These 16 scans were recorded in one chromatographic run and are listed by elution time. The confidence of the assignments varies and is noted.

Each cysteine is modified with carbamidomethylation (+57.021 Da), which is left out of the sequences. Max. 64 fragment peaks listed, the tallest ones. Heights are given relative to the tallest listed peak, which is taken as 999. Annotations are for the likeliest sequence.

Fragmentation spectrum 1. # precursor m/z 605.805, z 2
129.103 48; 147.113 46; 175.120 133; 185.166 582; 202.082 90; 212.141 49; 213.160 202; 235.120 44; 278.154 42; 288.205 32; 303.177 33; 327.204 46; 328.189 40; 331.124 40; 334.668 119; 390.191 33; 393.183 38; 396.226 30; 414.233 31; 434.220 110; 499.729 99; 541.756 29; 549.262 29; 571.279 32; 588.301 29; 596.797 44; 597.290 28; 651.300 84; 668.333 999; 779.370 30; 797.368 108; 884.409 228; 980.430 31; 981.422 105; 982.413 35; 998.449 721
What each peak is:
175.120  y1
303.177  y2
434.220  y3
571.279  y4
668.333  y5
334.668  y5²⁺
797.368  y6
884.409  y7
998.449  y8
499.729  y8²⁺
549.262  y9²⁺
213.160  b2
327.204  b3
414.233  b4
651.300  y5-NH3
779.370  y6-H2O
390.191  y6-H2O²⁺
980.430  y8-H2O
981.422  y8-NH3
396.226  b4-H2O
185.166  a2
596.797  prec-H2O²⁺
597.290  prec-NH3²⁺
202.082  internal NS
235.120  internal PH
331.124  internal NSE
Likeliest peptide: LVNSEPHMQR (99%)

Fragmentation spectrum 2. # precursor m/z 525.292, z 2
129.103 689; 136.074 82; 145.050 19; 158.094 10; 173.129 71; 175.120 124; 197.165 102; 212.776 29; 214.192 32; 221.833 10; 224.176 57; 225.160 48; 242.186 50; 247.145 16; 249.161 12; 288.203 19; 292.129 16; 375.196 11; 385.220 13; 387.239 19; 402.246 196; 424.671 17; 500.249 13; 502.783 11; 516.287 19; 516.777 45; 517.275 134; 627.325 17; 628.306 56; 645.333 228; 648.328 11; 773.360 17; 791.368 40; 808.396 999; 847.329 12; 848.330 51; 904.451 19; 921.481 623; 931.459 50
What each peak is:
175.120  y1
288.203  y2
402.246  y3
517.275  y4
645.333  y5
808.396  y6
921.481  y7
242.186  b2
158.094  y1-NH3
385.220  y3-NH3
500.249  y4-NH3
627.325  y5-H2O
628.306  y5-NH3
791.368  y6-NH3
904.451  y7-NH3
224.176  b2-H2O
225.160  b2-NH3
387.239  b3-H2O
214.192  a2
516.287  prec-H2O²⁺
516.777  prec-NH3²⁺
292.129  internal YQ
136.074  imm. Y
Likeliest peptide: KLYQDNIR (99%)

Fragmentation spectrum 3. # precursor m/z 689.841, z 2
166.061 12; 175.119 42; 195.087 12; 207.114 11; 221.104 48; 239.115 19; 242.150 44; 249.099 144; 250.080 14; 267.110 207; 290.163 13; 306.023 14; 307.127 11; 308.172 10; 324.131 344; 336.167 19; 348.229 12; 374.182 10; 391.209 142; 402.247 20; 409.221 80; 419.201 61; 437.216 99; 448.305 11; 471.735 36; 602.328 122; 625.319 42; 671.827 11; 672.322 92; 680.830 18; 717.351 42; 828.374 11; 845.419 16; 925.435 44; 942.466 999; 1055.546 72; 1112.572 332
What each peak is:
175.119  y1
402.247  y3
602.328  y5
717.351  y6
845.419  y7
942.466  y8
471.735  y8²⁺
1055.546  y9
1112.572  y10
625.319  y11²⁺
267.110  b2
324.131  b3
437.216  b4
925.435  y8-NH3
249.099  b2-H2O
419.201  b4-H2O
239.115  a2
409.221  a4
680.830  prec-H2O²⁺
195.087  internal HG
308.172  internal HGL
Likeliest peptide: EHGLPQDAENLR (99%)

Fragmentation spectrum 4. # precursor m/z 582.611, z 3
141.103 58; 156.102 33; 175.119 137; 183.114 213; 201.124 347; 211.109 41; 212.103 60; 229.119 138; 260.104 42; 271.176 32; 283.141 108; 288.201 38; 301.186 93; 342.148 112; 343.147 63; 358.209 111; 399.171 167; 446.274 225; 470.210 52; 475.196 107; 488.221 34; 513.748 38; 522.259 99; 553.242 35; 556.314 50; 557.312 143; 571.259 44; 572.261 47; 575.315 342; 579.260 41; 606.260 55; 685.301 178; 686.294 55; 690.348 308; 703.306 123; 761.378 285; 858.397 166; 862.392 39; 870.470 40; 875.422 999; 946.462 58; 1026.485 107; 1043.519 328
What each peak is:
175.119  y1
288.201  y2
446.274  y4
575.315  y5
690.348  y6
761.378  y7
875.422  y8
946.462  y9
1043.519  y10
522.259  y10²⁺
229.119  b2
488.221  b5
703.306  b7
271.176  y2-NH3
557.312  y5-H2O
858.397  y8-NH3
1026.485  y10-NH3
513.748  y10-NH3²⁺
211.109  b2-H2O
342.148  b3-H2O
399.171  b4-H2O
470.210  b5-H2O
571.259  b6-H2O
685.301  b7-H2O
686.294  b7-NH3
201.124  a2
212.103  internal NP
260.104  internal MGA
283.141  internal NPA
Likeliest peptide: EVMGATNPANADEGTIR (99%)

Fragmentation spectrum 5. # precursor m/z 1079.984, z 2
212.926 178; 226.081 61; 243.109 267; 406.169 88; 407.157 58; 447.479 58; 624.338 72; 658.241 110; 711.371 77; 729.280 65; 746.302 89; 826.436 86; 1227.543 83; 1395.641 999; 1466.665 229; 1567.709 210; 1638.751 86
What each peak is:
624.338  y6
711.371  y7
1227.543  y12
1395.641  y14
1466.665  y15
1567.709  y16
1638.751  y17
243.109  b2
406.169  b3
226.081  b2-NH3
746.302  b7-H2O
407.157  internal QYD
Likeliest peptide: NQYDATAPASNEADSTAFTGK (90%)

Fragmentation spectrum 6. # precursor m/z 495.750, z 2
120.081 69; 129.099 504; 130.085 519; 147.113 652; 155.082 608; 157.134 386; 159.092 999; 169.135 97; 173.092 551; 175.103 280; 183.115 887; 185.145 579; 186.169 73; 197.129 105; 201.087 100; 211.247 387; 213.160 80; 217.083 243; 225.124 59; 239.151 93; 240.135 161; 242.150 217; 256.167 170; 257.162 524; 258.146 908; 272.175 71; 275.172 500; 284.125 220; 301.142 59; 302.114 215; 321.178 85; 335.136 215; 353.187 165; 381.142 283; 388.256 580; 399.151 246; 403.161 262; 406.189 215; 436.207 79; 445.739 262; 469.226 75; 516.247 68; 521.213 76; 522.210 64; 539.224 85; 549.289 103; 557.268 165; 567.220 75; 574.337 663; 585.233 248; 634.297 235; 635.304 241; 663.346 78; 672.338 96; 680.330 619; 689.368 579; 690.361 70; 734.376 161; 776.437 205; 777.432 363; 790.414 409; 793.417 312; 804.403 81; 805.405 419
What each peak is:
147.113  y1
275.172  y2
388.256  y3
574.337  y4
689.368  y5
790.414  y6
201.087  b2
130.085  y1-NH3
257.162  y2-H2O
258.146  y2-NH3
672.338  y5-NH3
284.125  b3-H2O
399.151  b4-H2O
585.233  b5-H2O
173.092  a2
403.161  internal TDW
516.247  internal TDWL
159.092  imm. W
Likeliest peptide: EATDWLQK (99%)

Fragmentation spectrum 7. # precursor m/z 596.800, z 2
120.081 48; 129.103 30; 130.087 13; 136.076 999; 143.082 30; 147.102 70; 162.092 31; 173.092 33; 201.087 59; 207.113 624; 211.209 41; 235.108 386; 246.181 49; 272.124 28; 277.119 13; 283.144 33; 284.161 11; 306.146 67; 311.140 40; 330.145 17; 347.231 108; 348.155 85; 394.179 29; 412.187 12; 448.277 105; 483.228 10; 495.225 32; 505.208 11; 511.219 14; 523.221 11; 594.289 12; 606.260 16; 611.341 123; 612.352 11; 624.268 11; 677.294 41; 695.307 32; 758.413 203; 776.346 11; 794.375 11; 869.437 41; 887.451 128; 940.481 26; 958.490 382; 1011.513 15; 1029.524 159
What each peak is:
246.181  y2
347.231  y3
448.277  y4
611.341  y5
758.413  y6
887.451  y7
958.490  y8
1029.524  y9
235.108  b2
306.146  b3
129.103  y1-H2O
130.087  y1-NH3
869.437  y7-H2O
940.481  y8-H2O
1011.513  y9-H2O
207.113  a2
143.082  internal AA
173.092  internal AE-CO
201.087  internal AE
272.124  internal AAE
277.119  internal EF
283.144  internal FY-CO
311.140  internal FY
330.145  internal AEF-H2O
348.155  internal AEF
394.179  internal FYT-H2O
412.187  internal FYT
511.219  internal AEFY
120.081  imm. F
136.076  imm. Y
Likeliest peptide: YAAEFYTTVK (99%)

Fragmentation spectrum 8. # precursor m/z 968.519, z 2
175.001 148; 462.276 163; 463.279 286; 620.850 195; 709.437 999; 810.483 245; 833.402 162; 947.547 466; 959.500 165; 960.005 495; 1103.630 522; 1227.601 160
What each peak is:
709.437  y6
810.483  y7
947.547  y8
1103.630  y10
620.850  y11²⁺
833.402  b8
1227.601  b12
959.500  prec-H2O²⁺
960.005  prec-NH3²⁺
Likeliest peptide: SFIGAGYHGVHTPPVIQR (90%)

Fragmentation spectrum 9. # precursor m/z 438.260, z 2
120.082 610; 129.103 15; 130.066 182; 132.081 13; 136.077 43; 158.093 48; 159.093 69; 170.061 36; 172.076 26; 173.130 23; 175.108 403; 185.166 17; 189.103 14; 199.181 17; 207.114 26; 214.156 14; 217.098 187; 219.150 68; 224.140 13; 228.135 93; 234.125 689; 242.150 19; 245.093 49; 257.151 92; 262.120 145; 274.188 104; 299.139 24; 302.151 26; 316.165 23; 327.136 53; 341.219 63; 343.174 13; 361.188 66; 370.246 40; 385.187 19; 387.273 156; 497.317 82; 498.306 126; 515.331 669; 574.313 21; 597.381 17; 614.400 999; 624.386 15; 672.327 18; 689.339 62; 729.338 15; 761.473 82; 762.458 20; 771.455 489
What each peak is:
274.188  y2
387.273  y3
515.331  y4
614.400  y5
761.473  y6
262.120  b2
361.188  b3
158.093  y1-NH3
370.246  y3-NH3
497.317  y4-H2O
498.306  y4-NH3
245.093  b2-NH3
343.174  b3-H2O
234.125  a2
214.156  internal QL-CO
228.135  internal VQ
242.150  internal QL
341.219  internal VQL
120.082  imm. F
Likeliest peptide: NFVQLVR (99%)

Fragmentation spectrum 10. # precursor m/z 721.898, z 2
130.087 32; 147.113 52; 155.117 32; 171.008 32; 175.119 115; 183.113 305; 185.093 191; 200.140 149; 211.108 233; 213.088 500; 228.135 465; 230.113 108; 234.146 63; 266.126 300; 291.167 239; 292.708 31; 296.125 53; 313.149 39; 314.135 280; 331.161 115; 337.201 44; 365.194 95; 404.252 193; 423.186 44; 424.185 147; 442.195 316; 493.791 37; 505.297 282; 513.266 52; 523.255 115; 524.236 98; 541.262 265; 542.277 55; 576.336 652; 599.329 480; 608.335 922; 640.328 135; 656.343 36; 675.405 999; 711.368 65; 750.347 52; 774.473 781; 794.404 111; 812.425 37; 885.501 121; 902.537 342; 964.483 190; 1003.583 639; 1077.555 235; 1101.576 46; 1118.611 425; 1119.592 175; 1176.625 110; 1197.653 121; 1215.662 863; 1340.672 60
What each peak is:
147.113  y1
234.146  y2
291.167  y3
404.252  y4
505.297  y5
576.336  y6
675.405  y7
774.473  y8
902.537  y9
1003.583  y10
1118.611  y11
1215.662  y12
608.335  y12²⁺
228.135  b2
541.262  b5
130.087  y1-NH3
885.501  y9-NH3
1101.576  y11-NH3
1197.653  y12-H2O
599.329  y12-H2O²⁺
211.108  b2-NH3
423.186  b4-NH3
523.255  b5-H2O
524.236  b5-NH3
200.140  a2
513.266  a5
185.093  internal PD-CO
213.088  internal PD
230.113  internal TQ
296.125  internal PDT-H2O
314.135  internal PDT
442.195  internal PDTQ
640.328  internal PDTQVV
Likeliest peptide: LNPDTQVVATLGSK (99%)

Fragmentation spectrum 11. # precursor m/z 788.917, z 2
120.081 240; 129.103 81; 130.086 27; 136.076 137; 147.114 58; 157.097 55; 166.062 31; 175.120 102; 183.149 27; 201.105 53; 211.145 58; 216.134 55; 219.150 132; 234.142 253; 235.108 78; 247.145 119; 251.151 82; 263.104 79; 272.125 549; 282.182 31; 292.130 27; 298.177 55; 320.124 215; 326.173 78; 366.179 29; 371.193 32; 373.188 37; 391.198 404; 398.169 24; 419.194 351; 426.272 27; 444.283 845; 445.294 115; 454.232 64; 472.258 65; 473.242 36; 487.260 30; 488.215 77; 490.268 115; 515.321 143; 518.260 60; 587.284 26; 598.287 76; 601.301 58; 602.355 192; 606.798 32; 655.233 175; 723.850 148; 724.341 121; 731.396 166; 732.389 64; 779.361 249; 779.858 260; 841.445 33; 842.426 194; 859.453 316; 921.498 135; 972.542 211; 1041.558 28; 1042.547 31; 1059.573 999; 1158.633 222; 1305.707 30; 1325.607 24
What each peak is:
147.114  y1
234.142  y2
444.283  y4
515.321  y5
602.355  y6
731.396  y7
859.453  y8
972.542  y9
1059.573  y10
1158.633  y11
1305.707  y12
157.097  b2
272.125  b3
419.194  b4
518.260  b5
130.086  y1-NH3
216.134  y2-H2O
426.272  y4-H2O
841.445  y8-H2O
842.426  y8-NH3
1041.558  y10-H2O
1042.547  y10-NH3
587.284  b6-H2O
129.103  a2
391.198  a4
490.268  a5
183.149  internal PI-CO
211.145  internal PI
219.150  internal FV-CO
235.108  internal DF-CO
247.145  internal FV
263.104  internal DF
282.182  internal API
298.177  internal PIS
320.124  internal GDF
371.193  internal IQE
120.081  imm. F
Likeliest peptide: VGDFVSIQESAPISK (99%)

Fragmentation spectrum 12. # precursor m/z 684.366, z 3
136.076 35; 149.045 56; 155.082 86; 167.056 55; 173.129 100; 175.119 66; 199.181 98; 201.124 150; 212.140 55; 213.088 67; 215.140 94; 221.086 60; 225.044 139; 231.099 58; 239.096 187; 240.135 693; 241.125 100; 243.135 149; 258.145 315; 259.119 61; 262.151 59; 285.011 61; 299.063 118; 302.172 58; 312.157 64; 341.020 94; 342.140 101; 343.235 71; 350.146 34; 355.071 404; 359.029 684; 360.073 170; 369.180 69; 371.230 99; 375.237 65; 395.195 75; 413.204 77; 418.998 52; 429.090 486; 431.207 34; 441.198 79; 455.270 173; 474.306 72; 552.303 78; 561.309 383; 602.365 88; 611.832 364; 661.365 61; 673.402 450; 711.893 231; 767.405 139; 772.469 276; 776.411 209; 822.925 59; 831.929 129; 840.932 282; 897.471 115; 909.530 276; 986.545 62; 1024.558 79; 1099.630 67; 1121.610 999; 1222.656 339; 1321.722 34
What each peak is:
175.119  y1
262.151  y2
375.237  y3
474.306  y4
602.365  y5
673.402  y6
772.469  y7
909.530  y8
455.270  y8²⁺
1024.558  y9
1121.610  y10
561.309  y10²⁺
1222.656  y11
611.832  y11²⁺
1321.722  y12
661.365  y12²⁺
711.893  y13²⁺
776.411  y14²⁺
840.932  y15²⁺
897.471  y16²⁺
258.145  b3
371.230  b4
552.303  y10-H2O²⁺
767.405  y14-H2O²⁺
831.929  y15-H2O²⁺
240.135  b3-H2O
343.235  a4
173.129  internal SL-CO
201.124  internal SL
213.088  internal PD
215.140  internal LE-CO
231.099  internal ET
243.135  internal LE
302.172  internal TVT
350.146  internal PDH
413.204  internal VTPD
Likeliest peptide: GSLLEETVTPDHVAQVISR (99%)

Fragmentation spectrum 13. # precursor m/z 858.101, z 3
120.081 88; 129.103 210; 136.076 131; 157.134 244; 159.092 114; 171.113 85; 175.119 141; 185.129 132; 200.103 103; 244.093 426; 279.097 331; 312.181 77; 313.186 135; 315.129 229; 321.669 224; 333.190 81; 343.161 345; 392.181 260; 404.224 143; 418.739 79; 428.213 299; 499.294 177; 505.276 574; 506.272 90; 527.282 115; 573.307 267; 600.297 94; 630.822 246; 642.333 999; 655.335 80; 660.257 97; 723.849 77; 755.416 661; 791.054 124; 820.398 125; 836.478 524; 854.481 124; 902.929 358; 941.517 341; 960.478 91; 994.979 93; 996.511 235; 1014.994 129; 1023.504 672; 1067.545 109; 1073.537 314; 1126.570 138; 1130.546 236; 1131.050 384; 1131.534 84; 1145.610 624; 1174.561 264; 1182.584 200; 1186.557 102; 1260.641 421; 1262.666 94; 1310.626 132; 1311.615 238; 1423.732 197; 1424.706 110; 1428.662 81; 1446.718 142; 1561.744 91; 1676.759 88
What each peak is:
175.119  y1
312.181  y2
836.478  y7
418.739  y7²⁺
996.511  y8
1067.545  y9
1182.584  y10
1310.626  y11
1423.732  y12
279.097  b2
392.181  b3
1262.666  b13
136.076  imm. Y
Likeliest peptide: YDIVATGTTGGLIQDACPSLNIHR (90%)
Likely also present: LAQDVGAIKDDWNGFSVLHTAASR [z=3] - b2 185.129, b3 313.186, y3 333.190, y4 404.224, b4 428.213, y5 505.276, b5 527.282, y6 642.333, y7 755.416, y8 854.481, y9 941.517, b11 1126.570, y11 1145.610

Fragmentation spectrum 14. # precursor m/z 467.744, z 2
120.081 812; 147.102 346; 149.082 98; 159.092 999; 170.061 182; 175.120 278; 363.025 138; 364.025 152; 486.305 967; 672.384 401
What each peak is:
175.120  y1
486.305  y4
672.384  y5
120.081  imm. F
159.092  imm. W
Likeliest peptide: FDWPTLR (98%)

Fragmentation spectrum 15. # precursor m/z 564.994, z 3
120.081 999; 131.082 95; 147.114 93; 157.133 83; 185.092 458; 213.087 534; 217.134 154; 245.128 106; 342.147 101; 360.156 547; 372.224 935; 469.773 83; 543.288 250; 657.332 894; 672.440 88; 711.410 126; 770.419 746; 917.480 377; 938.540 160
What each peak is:
672.440  y6
938.540  y8
469.773  y8²⁺
711.410  y13²⁺
131.082  a2
Likeliest peptide: SAIAIEAVHETLAVLR (60%)

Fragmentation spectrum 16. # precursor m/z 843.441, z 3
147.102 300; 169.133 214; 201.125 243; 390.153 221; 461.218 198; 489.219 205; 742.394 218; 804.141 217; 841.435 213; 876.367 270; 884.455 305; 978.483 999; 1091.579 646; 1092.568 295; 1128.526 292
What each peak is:
742.394  y5
884.455  y7
1128.526  y9
978.483  b9
1091.579  b10
Likeliest peptide: LLAHADELDIPVIEDAAYQYLR (60%)

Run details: Organism of origin: Brucella abortus. Cells were washed, sonicated in lysis buffer, then proteins were reduced, alkylated and trypsin-digested in solution. Nano-LC C18, 195 min gradient, Q Exactive HF, data-dependent top-15 HCD, label-free quantification with Proteome Discoverer/SEQUEST. The sample: strain: 104-M; material: cells. Digest: trypsin.